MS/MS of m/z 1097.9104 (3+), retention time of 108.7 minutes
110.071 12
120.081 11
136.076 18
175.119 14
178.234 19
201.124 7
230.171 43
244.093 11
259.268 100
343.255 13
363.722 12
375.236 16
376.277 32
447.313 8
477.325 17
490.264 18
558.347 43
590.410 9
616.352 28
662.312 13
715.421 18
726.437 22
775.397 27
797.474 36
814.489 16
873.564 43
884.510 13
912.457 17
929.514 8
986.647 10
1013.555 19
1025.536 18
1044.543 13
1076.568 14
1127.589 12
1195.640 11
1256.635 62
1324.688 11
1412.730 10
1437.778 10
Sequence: (tmt)-ISQPAASENEVGIDLTLEVALHLGDDTVR
Certainty: 0.99
Alternatives: none
Elemental formula: C139[13C]4H236N37[15N]O50 | Theoretical neutral mass: 3290.7197 Da | Error: -3.1 ppm | Cleavages seen: 19 of 28 | Protein: ATP synthase subunit beta (atpD, P37809) | Species: Bacillus subtilis | Order not fixed by the main ion series: S2-Q3, P4-A5, V11-G12, I13-T16, V19-A20, G24-D25, T27-V28
What each peak is: 175.12 [y1+], 375.24 [y3+], 490.26 [y4+], 662.31 [y6+], 775.40 [y7+], 912.46 [y8+], 1025.54 [y9+], 1195.64 [y11+], 1324.69 [y12+], 1437.78 [y13+], 343.26 [b1+], 558.35 [b3+], 726.44 [b5+], 797.47 [b6+], 884.51 [b7+], 1013.56 [b8+], 1127.59 [b9+], 1256.64 [b10+], 1412.73 [b12+], 201.12 [internal TV], 244.09 [internal EN], 110.07 [immonium H], 230.17 [whole tag]

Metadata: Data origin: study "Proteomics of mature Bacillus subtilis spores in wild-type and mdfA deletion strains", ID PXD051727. The sample was sourced from Bacillus subtilis PY79. The sample: strain: PY79; material: mature spores; extract: high pH reversed-phase peptide fraction; fraction: 3. Proteins were proteolysed with trypsin. Run on Orbitrap Fusion.